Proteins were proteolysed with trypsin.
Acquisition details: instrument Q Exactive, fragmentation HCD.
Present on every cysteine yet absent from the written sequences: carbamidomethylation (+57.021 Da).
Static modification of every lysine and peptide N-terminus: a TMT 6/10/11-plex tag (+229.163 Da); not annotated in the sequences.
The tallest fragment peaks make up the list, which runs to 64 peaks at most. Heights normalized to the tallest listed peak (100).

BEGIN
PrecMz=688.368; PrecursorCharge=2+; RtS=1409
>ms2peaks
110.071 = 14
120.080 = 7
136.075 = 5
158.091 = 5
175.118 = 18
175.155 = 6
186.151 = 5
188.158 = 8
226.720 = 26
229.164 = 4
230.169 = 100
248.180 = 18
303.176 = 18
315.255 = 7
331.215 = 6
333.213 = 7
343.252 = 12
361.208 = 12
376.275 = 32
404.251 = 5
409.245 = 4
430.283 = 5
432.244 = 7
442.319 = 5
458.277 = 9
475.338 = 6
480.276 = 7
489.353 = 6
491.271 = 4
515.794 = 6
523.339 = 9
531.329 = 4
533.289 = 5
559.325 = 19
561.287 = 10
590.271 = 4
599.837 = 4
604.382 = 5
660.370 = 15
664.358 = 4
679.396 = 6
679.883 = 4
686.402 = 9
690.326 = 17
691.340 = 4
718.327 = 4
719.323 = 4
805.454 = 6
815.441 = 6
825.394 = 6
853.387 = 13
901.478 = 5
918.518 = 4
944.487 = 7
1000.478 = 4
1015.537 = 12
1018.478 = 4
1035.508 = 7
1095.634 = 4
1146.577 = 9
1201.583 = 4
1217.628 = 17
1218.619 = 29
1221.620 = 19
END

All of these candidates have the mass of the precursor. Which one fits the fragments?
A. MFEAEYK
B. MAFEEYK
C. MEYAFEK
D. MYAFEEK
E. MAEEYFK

MAEEYFK, choice E. Matches (b and y ions) = 4 for A, 6 for B, 4 for C, 4 for D and 10 for E.

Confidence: very strong
Explained peaks: 376.275 (y1), 523.339 (y2), 686.402 (y3), 815.441 (y4), 944.487 (y5), 361.208 (b1), 432.244 (b2), 561.287 (b3), 690.326 (b4), 853.387 (b5), 333.213 (a1), 404.251 (a2), 533.289 (a3), 825.394 (a5), 120.080 (immonium F), 136.075 (immonium Y), 230.169 (intact tag), 691.340 (b4 isotope)